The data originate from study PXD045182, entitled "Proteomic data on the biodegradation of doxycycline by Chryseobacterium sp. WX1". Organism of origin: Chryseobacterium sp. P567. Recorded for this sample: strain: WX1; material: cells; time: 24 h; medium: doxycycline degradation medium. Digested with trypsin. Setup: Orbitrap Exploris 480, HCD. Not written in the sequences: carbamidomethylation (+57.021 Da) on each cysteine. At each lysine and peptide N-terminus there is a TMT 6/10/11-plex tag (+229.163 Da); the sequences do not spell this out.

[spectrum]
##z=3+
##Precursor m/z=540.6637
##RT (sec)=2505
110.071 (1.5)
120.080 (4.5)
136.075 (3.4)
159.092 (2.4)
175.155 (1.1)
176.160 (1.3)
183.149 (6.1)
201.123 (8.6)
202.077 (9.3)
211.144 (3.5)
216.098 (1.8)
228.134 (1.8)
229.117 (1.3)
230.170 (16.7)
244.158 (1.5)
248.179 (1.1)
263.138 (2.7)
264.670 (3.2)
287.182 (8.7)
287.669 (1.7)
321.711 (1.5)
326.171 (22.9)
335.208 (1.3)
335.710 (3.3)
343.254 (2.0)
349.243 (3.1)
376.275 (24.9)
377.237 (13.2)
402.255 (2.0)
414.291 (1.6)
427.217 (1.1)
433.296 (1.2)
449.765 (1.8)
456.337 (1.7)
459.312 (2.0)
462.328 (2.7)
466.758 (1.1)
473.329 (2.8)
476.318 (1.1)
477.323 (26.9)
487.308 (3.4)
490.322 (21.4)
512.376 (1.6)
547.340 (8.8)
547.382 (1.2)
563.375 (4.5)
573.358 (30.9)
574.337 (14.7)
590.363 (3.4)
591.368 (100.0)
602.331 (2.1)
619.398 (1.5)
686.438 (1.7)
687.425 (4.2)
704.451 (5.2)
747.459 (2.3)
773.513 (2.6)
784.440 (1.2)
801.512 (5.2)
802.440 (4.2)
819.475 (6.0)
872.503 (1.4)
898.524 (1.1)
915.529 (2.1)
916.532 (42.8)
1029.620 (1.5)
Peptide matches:
1. FLTPLDINTK (0.99)
Calculated mass: 1618.9700 Da
Precursor mass error: -0.4 ppm
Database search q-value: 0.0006
Fragment assignments: 120.080 [imm. F], 183.149 [PL-CO internal], 201.123 [LD-CO internal], 211.144 [PL internal], 216.098 [NT internal], 228.134 [IN internal], 229.117 [LD internal], 230.170 [tag ion], 287.182 [y3-H2O^2], 326.171 [PLD internal], 349.243 [a1], 376.275 [y1], 377.237 [b1], 427.217 [TPLD internal], 459.312 [y2-H2O], 462.328 [a2], 477.323 [y2], 490.322 [b2], 563.375 [a3], 573.358 [b3-H2O], 574.337 [y3-NH3], 591.368 [b3], 686.438 [y4-H2O], 687.425 [y4-NH3], 704.451 [y4], 773.513 [a5], 801.512 [b5], 819.475 [y5], 898.524 [b6-H2O], 915.529 [y6-NH3], 916.532 [b6], 1029.620 [b7]